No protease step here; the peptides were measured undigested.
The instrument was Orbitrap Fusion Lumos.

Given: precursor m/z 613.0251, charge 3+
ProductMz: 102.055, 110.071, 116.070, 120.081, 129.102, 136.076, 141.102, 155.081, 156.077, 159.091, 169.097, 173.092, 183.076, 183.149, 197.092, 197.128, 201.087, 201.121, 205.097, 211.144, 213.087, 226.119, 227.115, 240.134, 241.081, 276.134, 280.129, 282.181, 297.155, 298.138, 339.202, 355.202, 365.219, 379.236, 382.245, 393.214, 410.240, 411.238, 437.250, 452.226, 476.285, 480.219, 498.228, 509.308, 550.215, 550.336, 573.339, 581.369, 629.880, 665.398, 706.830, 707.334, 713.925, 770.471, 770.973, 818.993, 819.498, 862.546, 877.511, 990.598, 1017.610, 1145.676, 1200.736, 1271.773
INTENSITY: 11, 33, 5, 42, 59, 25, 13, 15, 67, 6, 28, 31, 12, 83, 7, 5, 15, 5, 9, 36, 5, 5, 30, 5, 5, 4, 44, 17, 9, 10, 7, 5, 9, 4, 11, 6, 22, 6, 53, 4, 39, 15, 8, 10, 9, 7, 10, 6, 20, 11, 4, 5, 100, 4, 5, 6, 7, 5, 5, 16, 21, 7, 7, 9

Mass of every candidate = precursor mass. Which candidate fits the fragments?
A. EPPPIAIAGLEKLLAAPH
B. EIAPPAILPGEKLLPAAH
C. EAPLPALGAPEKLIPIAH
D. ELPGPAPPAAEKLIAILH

The answer is EAPLPALGAPEKLIPIAH, option C.

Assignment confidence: confident, 99%
Ion assignments:
102.055: a1
110.071: imm H
141.102: int(AP-CO)
156.077: y1
169.097: int(AP)
173.092: a2
183.076: b2-H2O
183.149: int(PL-CO)
201.087: b2
211.144: int(PL)
226.119: int(GAP)
227.115: y2
280.129: b3-H2O
282.181: int(APL)
298.138: b3
339.202: int(PALG)
379.236: int(APLP)
393.214: b4-H2O
410.240: int(PALGA)
437.250: y4
509.308: y9++
550.336: y5
573.339: y11++
581.369: int(PEKLI)
629.880: y12++
665.398: y13++
713.925: y14++
770.471: y15++
770.973: y15++ isotope
818.993: y16++
819.498: y16++ isotope
1017.610: y9
1145.676: y11